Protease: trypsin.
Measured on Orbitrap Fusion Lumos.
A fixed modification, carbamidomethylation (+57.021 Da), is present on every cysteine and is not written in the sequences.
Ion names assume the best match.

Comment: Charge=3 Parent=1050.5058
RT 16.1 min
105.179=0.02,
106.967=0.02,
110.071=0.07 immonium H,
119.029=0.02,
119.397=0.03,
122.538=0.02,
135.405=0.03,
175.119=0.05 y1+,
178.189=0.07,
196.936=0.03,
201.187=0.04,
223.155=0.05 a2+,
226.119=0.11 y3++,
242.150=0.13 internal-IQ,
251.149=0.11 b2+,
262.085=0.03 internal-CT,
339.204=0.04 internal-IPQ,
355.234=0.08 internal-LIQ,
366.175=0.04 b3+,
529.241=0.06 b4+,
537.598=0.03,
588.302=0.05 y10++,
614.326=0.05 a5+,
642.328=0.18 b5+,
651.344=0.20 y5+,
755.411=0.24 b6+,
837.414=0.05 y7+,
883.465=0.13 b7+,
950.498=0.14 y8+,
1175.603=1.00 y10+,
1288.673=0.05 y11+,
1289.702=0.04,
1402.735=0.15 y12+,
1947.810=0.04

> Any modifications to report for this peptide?
Yes, record oxidation on M12.

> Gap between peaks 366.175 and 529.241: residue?
Here the gap is 163.066, a match for tyrosine (Y) with its residue mass of 163.063.

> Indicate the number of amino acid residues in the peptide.
It contains 26 residues.

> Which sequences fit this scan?
HLDYLIQCTNEM(ox)NVNIPQLADSLFER (99%)

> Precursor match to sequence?
The calculated m/z equals 1050.5059; accordingly, the error equals -0.1 ppm.

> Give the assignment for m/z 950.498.
Ion y8+ is the peak at m/z 950.498: the last 8 residues (LADSLFER), charge 1+.